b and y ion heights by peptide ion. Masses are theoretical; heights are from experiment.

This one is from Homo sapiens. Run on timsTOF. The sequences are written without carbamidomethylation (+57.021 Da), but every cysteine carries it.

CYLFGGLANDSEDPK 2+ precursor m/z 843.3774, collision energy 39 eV
(244.166 9999) = y2;
(324.101 5000) = b2;
(359.193 1964) = y3;
(437.185 6962) = b3;
(488.235 2024) = y4;
(575.267 7441) = y5;
(584.254 1726) = b4;
(641.275 3808) = b5;
(698.297 3332) = b6;
(804.337 5117) = y7;
(811.381 3215) = b7;
(875.374 4465) = y8;
(988.458 5834) = y9;
(1045.480 3274) = y10;
(1102.501 5239) = y11;
(1111.488 2558) = b10;
(1249.570 2440) = y12;
(1362.654 4582) = y13

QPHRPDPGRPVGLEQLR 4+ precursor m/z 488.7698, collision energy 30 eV
(288.203 581) = y2;
(358.208 1295) = y6^2;
(363.178 698) = b3;
(416.262 556) = y3;
(443.220 739) = b8^2;
(545.304 274) = y4;
(562.830 1395) = y10^2;
(611.357 9999) = y11^2;
(619.331 972) = b11^2;
(658.388 490) = y5;
(668.870 1437) = y12^2;
(715.410 847) = y6;
(717.397 1271) = y13^2;
(768.905 731) = b14^2;
(795.447 773) = y14^2;
(814.478 241) = y7;
(885.433 465) = b8;
(911.531 1611) = y8;
(912.503 440) = y16^2

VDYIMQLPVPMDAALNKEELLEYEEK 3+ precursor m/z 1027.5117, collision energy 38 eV
(378.166 2868) = b3;
(405.198 834) = y3;
(491.250 4536) = b4;
(568.261 1131) = y4;
(622.291 1417) = b5;
(697.304 571) = y5;
(750.349 629) = b6;
(863.433 3623) = b7;
(923.472 354) = y7;
(960.486 1052) = b8;
(1011.490 823) = y17^2;
(1052.515 400) = y8;
(1059.554 503) = b9;
(1061.025 1394) = y18^2;
(1109.551 9999) = y19^2;
(1166.093 1349) = y20^2;
(1230.122 297) = y21^2;
(1287.648 594) = b11;
(1295.643 1794) = y22^2;
(1352.185 1052) = y23^2;
(1423.695 583) = y11;
(1544.749 514) = b14

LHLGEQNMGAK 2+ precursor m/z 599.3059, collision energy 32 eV
(275.171 6440) = y3;
(520.255 9999) = y5;
(678.357 5073) = b6;
(777.356 4975) = y7;
(923.440 3122) = b8;
(947.461 2829) = y9;
(1051.499 4487) = b10

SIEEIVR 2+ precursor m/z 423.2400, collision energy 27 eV
(274.187 1049) = y2;
(330.166 782) = b3;
(387.271 1028) = y3;
(459.209 878) = b4;
(516.314 3437) = y4;
(645.357 9999) = y5;
(758.441 921) = y6